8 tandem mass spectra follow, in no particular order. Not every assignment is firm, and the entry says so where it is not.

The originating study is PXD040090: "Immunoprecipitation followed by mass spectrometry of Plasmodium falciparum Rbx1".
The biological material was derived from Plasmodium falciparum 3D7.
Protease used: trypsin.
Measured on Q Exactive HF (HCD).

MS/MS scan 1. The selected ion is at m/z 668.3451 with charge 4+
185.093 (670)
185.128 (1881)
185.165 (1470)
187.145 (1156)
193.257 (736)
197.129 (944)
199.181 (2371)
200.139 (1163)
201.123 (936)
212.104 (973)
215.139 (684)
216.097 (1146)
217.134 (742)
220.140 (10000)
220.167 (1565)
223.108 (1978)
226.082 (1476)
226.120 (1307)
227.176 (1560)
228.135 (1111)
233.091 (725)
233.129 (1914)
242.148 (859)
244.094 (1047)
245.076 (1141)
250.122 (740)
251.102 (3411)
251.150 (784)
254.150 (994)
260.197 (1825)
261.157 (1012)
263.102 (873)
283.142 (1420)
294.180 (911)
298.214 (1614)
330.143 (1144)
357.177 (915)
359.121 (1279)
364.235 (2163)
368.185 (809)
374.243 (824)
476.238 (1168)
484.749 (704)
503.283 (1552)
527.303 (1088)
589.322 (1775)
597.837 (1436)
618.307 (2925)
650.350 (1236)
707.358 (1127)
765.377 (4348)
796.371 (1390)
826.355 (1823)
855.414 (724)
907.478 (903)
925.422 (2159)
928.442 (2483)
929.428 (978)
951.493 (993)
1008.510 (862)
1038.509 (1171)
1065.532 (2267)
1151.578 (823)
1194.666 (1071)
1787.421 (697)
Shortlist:
- LLHYKPTLNNPYSSLYFDENLK picked at isotope +1 0.90
Theoretical neutral mass: 2668.3537 Da
Matched intensity: 29%
Order not shown by the fragments: K5-N10, P11-L15, L21-K22
Marked peaks:
  199.181 a2
  227.176 b2
  260.197 y2
  357.177 int(ENL)
  359.121 int(DEN)
  364.235 b3
  374.243 y3
  503.283 y4
  527.303 b4
  589.322 b10-NH3^2+
  597.837 b10^2+
  618.307 y5
  765.377 y6
  928.442 y7
  1194.666 b10

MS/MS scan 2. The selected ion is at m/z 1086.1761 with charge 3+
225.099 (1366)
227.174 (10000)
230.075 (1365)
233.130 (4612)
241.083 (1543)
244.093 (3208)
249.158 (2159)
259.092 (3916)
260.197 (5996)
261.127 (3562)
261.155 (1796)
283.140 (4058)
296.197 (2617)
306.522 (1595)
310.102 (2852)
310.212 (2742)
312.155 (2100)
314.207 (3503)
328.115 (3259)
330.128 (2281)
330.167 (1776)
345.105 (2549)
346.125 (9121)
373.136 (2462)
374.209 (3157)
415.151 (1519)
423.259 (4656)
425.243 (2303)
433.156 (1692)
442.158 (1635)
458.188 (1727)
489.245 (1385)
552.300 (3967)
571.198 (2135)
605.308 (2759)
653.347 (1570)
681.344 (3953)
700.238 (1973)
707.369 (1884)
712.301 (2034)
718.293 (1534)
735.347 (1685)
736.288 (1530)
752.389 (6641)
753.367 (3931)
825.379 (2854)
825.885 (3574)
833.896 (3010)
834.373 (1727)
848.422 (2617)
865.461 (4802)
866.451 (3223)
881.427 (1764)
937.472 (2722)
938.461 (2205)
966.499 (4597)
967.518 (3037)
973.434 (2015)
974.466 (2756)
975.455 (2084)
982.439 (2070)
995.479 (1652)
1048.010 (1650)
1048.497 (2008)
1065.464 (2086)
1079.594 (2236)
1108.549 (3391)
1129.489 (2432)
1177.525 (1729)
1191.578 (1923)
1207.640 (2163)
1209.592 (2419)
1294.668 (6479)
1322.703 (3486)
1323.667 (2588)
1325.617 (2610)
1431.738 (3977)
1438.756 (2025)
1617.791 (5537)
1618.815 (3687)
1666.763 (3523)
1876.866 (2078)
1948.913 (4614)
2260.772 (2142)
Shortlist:
- IISEESENEEFGC[Carbamidomethyl]IGEHSQLTLAEEYLK picked at isotope +2 0.95
Theoretical neutral mass: 3253.4973 Da
Matched intensity: 42%
Order not shown by the fragments: E4-E10, G12-I14, G15-E16, L27-K28
Marked peaks:
  227.174 b2
  260.197 y2
  296.197 b3-H2O
  312.155 int(ISE-H2O)
  314.207 b3
  328.115 int(SEE-H2O)
  330.128 int(AEE)
  330.167 int(ISE)
  346.125 int(SEE)
  373.136 int(ENE)
  423.259 y3
  425.243 b4-H2O
  433.156 int(SEES)
  552.300 y4
  681.344 y5
  707.369 y12-H2O^2+
  735.347 y6-NH3
  752.389 y6
  865.461 y7
  966.499 y8
  974.466 y17^2+
  1048.010 y18^2+
  1079.594 y9
  1207.640 y10
  1294.668 y11
  1431.738 y12
  1617.791 y14

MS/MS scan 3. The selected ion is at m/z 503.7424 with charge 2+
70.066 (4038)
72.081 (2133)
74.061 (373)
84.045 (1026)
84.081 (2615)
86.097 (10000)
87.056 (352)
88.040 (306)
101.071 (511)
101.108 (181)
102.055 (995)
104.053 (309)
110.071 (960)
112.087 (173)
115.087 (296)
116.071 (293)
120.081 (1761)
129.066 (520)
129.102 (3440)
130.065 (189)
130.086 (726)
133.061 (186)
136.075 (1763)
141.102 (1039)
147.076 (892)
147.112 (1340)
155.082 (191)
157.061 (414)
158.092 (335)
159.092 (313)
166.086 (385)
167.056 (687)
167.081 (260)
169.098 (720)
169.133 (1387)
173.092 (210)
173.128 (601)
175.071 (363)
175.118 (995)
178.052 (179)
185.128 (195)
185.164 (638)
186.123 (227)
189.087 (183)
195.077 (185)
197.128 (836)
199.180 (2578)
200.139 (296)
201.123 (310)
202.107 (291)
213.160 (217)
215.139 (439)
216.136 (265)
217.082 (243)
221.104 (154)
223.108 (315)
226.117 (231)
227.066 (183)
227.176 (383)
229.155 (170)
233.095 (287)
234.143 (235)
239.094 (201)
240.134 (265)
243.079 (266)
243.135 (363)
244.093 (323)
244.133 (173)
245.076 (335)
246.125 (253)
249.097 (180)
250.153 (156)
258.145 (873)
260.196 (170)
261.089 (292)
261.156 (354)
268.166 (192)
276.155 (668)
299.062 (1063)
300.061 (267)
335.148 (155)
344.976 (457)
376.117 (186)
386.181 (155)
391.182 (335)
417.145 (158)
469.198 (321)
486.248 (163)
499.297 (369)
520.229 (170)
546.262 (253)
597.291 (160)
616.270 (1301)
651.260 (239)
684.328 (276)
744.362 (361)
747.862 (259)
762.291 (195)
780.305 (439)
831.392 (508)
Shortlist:
- LIEMEDEK 0.90
Theoretical neutral mass: 1005.4689 Da
Matched intensity: 41%
Order not shown by the fragments: none
Marked peaks:
  84.045 imm. E-H2O
  84.081 imm. K-NH3
  86.097 imm. L/I
  88.040 imm. D
  101.108 imm. K
  102.055 imm. E
  104.053 imm. M
  129.102 y1-H2O
  130.086 y1-NH3
  147.112 y1
  199.180 a2
  227.176 b2
  258.145 y2-H2O
  276.155 y2
  376.117 int(MED)
  391.182 y3
  520.229 y4
  651.260 y5
  762.291 y6-H2O
  780.305 y6

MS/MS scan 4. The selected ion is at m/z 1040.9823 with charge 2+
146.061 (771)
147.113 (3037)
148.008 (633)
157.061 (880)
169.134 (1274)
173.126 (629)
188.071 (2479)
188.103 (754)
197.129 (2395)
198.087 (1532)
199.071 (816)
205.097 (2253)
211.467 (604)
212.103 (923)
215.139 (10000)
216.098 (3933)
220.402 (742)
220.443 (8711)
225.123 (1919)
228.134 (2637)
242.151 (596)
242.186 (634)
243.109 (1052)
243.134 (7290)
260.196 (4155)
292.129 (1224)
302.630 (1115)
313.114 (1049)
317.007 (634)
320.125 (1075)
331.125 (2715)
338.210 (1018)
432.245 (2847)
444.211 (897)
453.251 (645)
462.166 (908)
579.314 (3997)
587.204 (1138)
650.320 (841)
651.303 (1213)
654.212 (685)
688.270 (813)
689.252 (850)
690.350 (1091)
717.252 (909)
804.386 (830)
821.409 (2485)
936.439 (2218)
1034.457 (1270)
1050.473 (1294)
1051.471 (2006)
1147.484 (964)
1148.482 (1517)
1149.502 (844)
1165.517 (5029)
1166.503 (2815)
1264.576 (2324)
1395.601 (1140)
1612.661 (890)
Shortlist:
- ELINTDMVNN[Deamidated]DNQFGDLK 0.80
- ELINTDMVN[Deamidated]NDNQFGDLK 0.20
Too few site-determining ions to place the modification firmly.
Marked peaks under the best match:
  147.113 y1
  188.103 int(NT-CO)
  198.087 int(NT-H2O)
  205.097 int(FG)
  215.139 a2
  216.098 int(NT)
  225.123 b2-H2O
  228.134 int(IN)
  242.186 y2-H2O
  243.109 int(NQ)
  243.134 b2
  260.196 y2
  313.114 int(NTD-H2O)
  320.125 int(FGD)
  331.125 int(NTD)
  338.210 b3-H2O
  432.245 y4
  444.211 int(INTD)
  462.166 int(NTDM)
  579.314 y5
  690.350 y6-NH3
  804.386 y7-NH3
  821.409 y7
  936.439 y8
  1034.457 y9-NH3
  1051.471 y9
  1147.484 y10-H2O
  1148.482 y10-NH3
  1165.517 y10
  1264.576 y11
  1395.601 y12

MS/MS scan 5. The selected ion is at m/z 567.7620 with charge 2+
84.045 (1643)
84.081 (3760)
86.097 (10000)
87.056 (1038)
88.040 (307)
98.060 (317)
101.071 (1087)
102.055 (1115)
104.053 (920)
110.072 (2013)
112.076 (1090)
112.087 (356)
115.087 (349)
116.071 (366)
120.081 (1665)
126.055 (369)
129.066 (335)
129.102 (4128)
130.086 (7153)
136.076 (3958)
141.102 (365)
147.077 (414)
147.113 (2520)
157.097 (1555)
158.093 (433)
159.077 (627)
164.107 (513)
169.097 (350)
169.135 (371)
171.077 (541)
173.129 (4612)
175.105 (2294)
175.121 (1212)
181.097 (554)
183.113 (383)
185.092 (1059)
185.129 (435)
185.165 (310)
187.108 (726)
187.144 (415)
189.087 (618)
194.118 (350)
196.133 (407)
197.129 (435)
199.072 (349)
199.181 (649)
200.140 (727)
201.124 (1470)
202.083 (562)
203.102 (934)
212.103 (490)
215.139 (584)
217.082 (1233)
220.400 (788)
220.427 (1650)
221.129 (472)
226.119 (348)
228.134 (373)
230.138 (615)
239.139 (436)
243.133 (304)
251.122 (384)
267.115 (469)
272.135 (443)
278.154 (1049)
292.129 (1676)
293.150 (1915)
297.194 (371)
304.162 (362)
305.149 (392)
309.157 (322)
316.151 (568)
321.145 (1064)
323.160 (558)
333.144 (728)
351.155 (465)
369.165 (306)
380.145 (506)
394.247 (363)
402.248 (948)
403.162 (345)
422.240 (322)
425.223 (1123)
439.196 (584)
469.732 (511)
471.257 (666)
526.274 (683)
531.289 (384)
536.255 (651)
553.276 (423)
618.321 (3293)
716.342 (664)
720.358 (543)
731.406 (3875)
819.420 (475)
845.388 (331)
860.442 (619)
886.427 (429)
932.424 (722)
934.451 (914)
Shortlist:
- TTSEYQFMK 0.99
Theoretical neutral mass: 1133.5063 Da
Matched intensity: 36%
Order not shown by the fragments: none
Marked peaks:
  84.045 imm. E-H2O
  84.081 imm. K-NH3
  101.071 imm. Q
  102.055 imm. E
  104.053 imm. M
  120.081 imm. F
  129.102 y1-H2O
  130.086 y1-NH3
  136.076 imm. Y
  147.113 y1
  175.105 a2
  185.092 b2-H2O
  203.102 b2
  278.154 y2
  380.145 int(SEY)
  425.223 y3
  439.196 int(YQF)
  536.255 y4-NH3
  553.276 y4
  716.342 y5
  845.388 y6
  932.424 y7

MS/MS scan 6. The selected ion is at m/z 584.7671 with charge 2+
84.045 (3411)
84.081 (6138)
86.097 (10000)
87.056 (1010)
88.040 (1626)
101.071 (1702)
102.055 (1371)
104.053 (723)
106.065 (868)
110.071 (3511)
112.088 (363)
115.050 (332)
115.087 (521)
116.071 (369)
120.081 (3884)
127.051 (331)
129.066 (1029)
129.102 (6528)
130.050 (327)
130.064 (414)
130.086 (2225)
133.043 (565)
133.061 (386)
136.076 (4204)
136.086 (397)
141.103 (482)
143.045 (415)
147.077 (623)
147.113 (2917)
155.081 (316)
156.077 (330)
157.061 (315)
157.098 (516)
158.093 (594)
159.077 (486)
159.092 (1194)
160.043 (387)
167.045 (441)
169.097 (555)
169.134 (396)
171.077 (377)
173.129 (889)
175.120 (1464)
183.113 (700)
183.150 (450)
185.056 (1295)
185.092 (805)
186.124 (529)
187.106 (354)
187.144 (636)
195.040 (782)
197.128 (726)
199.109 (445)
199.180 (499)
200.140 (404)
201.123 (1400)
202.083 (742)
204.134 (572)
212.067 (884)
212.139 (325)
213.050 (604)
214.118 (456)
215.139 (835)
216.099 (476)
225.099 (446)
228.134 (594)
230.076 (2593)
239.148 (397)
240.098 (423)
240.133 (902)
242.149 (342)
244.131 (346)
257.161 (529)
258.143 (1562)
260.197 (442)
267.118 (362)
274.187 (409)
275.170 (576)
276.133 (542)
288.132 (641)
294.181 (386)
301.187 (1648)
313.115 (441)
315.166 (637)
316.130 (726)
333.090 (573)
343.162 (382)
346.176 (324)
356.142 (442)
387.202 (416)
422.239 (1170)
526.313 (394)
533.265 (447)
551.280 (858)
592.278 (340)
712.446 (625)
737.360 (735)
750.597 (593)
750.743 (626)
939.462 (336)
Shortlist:
- DNTTWEFQK 0.99
Theoretical neutral mass: 1167.5197 Da
Matched intensity: 43%
Order not shown by the fragments: D1-N2
Marked peaks:
  84.045 imm. E-H2O
  84.081 imm. K-NH3
  87.056 imm. N
  88.040 a1
  101.071 imm. Q
  102.055 imm. E
  120.081 imm. F
  129.102 y1-H2O
  130.086 y1-NH3
  147.113 y1
  159.092 imm. W
  202.083 a2
  212.067 b2-H2O
  213.050 b2-NH3
  230.076 b2
  257.161 y2-H2O
  258.143 y2-NH3
  275.170 y2
  313.115 b3-H2O
  422.239 y3
  533.265 y4-H2O
  551.280 y4
  737.360 y5
  939.462 y7

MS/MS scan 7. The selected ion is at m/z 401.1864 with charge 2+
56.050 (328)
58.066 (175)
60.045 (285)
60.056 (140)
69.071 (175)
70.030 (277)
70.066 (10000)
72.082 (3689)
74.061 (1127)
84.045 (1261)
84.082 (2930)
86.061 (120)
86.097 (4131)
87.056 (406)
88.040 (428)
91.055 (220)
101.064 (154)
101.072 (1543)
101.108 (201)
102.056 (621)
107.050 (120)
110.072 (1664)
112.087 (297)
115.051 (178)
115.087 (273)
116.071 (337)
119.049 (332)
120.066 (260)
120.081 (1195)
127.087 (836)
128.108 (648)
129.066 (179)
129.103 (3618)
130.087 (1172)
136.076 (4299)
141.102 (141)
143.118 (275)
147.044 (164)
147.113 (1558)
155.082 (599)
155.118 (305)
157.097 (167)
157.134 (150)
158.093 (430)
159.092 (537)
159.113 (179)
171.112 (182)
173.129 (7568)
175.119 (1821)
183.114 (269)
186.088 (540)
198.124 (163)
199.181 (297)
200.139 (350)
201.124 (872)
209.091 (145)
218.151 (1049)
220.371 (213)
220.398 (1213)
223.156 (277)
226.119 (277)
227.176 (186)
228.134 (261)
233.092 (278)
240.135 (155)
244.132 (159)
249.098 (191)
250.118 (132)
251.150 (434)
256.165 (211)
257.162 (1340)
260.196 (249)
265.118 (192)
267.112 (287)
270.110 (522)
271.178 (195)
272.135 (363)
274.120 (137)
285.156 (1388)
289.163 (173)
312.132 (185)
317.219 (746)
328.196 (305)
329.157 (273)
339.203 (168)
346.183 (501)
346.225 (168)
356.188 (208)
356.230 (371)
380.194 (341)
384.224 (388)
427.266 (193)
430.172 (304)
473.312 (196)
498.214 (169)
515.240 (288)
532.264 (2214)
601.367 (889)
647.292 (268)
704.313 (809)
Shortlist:
- PGDWGNR 0.90
Theoretical neutral mass: 800.3566 Da
Matched intensity: 26%
Order not shown by the fragments: none
Marked peaks:
  70.066 imm. P
  87.056 imm. N
  88.040 imm. D
  112.087 imm. R-NH3
  127.087 a2
  155.082 b2
  158.093 y1-NH3
  159.092 imm. W
  175.119 y1
  270.110 b3
  272.135 y2-NH3
  289.163 y2
  329.157 y3-NH3
  346.183 y3
  515.240 y4-NH3
  532.264 y4
  647.292 y5
  704.313 y6

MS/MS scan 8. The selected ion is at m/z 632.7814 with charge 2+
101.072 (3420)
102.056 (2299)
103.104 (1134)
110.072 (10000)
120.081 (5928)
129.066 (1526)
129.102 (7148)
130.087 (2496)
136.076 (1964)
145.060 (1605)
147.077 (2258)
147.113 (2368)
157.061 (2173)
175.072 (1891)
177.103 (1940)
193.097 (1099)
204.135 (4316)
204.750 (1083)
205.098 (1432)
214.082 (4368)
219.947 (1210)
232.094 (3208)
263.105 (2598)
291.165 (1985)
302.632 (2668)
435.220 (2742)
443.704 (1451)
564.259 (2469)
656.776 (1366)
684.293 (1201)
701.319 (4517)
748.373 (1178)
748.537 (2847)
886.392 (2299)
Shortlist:
- SSGFGQHESGSGK 0.99
Theoretical neutral mass: 1263.5480 Da
Matched intensity: 80%
Order not shown by the fragments: G5-Q6, S9-G10
Marked peaks:
  101.072 imm. Q
  102.056 imm. E
  110.072 imm. H
  120.081 imm. F
  129.102 y1-H2O
  130.087 y1-NH3
  145.060 int(SG)
  147.077 a2
  147.113 y1
  157.061 b2-H2O
  175.072 b2
  177.103 int(GF-CO)
  204.135 y2
  205.098 int(GF)
  214.082 b3-H2O
  232.094 b3
  291.165 y3
  435.220 y5
  443.704 y9^2+
  564.259 y6
  684.293 y7-NH3
  701.319 y7
  886.392 y9